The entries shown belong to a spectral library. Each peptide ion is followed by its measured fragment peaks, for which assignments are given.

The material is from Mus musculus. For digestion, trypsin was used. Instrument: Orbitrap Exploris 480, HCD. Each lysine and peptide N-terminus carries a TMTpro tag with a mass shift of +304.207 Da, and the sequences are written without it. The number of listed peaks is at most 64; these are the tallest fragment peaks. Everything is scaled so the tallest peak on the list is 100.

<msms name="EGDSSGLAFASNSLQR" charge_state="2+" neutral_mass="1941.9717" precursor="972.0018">
<mz>120.08 125.33 175.12 230.17 232.18 246.16 286.15 288.14 303.18 305.22 347.21 406.26 416.26 420.25 434.26 451.32 503.30 511.26 584.80 600.32 606.31 617.34 620.32 693.34 704.37 774.75 775.41 780.38 837.40 905.46 919.45 922.48 928.46 941.46 950.48 962.99 963.98 993.52 995.54 1021.52 1106.60 1163.63 1168.59 1169.59 1239.63 1250.66 1337.69 1455.73 1509.74 1597.78 1638.79 1643.54 1711.83 1713.83 1752.82 1763.84 1764.83 1769.86 1780.86 1781.85 1782.85 1788.87 1812.86 1906.02</mz>
<intensity>7 5 43 18 8 6 16 6 13 11 23 7 11 6 25 13 9 11 6 7 36 9 6 8 9 6 11 9 20 5 19 18 17 11 31 12 9 23 5 30 5 11 6 7 13 9 90 9 41 9 8 6 8 8 5 13 19 13 20 69 100 59 6 32</intensity>
<annotation>"immonium F" "" "y1" "" "" "" "y2-NH3" "" "y2" "intact tag" "" "a1" "y3" "" "b1" "" "y4" "" "" "y5-NH3" "b3" "y5" "" "b4" "y6" "" "y7" "b5" "b6" "y8-NH3" "" "y8" "" "" "b7" "prec-H2O 2+" "" "y9" "" "b8" "y10" "y11" "b9" "b9 isotope" "b10" "y12" "y13" "" "y15" "" "" "" "" "" "" "" "" "" "" "" "" "" "" ""</annotation>
</msms>
Confidence: 99%

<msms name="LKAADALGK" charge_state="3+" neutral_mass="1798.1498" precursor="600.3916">
<mz>120.08 173.15 175.12 230.17 233.18 305.22 376.25 388.29 390.31 418.30 425.81 451.32 461.32 465.78 479.28 479.78 489.34 499.30 508.34 529.31 554.36 589.88 610.35 621.43 646.41 691.44 691.94 692.47 695.48 696.48 785.51 793.50 807.49 819.52 820.02 820.49 821.49 822.02 822.53 823.03 878.53 949.57 951.58 952.59 1024.62 1039.61 1040.61 1043.62 1044.62 1045.63 1047.63 1107.71 1136.71 1226.75 1338.83 1340.83 1414.88 1415.88 1472.90 1478.89 1484.91 1486.92 1488.93 1490.93</mz>
<intensity>7 10 9 62 12 33 8 12 11 24 7 23 8 11 10 34 7 12 40 8 41 19 18 14 8 7 8 40 7 7 13 13 18 9 11 28 59 47 77 100 10 16 15 22 8 7 8 9 14 19 12 14 12 8 7 7 12 12 7 8 21 24 54 45</intensity>
<annotation>"" "" "" "" "" "intact tag" "" "" "a1" "b1" "b2 2+" "y1" "b3 2+" "" "" "" "" "" "y2" "" "b5 2+" "b6 2+" "" "y3" "b7 2+" "y8 2+" "y8 2+ isotope" "y4" "" "" "" "" "y5" "" "" "" "" "" "" "" "y6" "y7" "" "" "" "" "" "" "" "" "" "b5" "" "" "" "" "" "" "" "" "" "" "" ""</annotation>
</msms>
Confidence: 99%

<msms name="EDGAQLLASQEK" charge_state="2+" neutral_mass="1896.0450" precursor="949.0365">
<mz>173.15 230.17 232.18 233.18 305.22 388.29 406.27 434.26 451.32 548.38 549.29 562.36 566.29 580.37 606.31 649.35 677.35 690.42 691.40 694.37 708.43 777.41 777.45 795.46 805.41 848.49 866.50 890.50 900.48 918.49 940.03 940.53 961.57 979.58 1003.58 1013.56 1031.58 1084.60 1092.67 1102.61 1171.63 1189.65 1193.67 1203.70 1206.67 1220.72 1299.70 1317.70 1348.79 1446.75 1463.81 1592.86 1664.89 1667.90 1717.93 1718.92 1722.93 1723.93 1734.94 1735.93 1736.93 1739.94 1740.94 1741.95</mz>
<intensity>5 46 5 12 25 11 11 32 61 6 69 5 4 36 16 19 41 4 11 9 29 19 4 77 100 5 77 18 5 92 10 16 3 54 9 4 81 4 20 52 9 19 4 7 6 11 6 8 25 13 9 5 4 9 4 9 6 10 9 23 43 27 39 60</intensity>
<annotation>"" "" "" "" "intact tag" "" "a1" "b1" "y1" "" "b2" "y2-H2O" "" "y2" "b3" "a4" "b4" "y3-H2O" "y3-NH3" "" "y3" "a5" "y4-H2O" "y4" "b5" "y5-H2O" "y5" "a6" "b6-H2O" "b6" "prec-H2O 2+" "prec-NH3 2+" "y6-H2O" "y6" "a7" "b7-H2O" "b7" "b8-H2O" "y7" "b8" "b9-H2O" "b9" "" "y8-NH3" "" "y8" "b10-H2O" "b10" "y10" "b11" "y11" "" "" "" "" "" "" "" "" "" "" "" "" ""</annotation>
</msms>
Confidence: 99%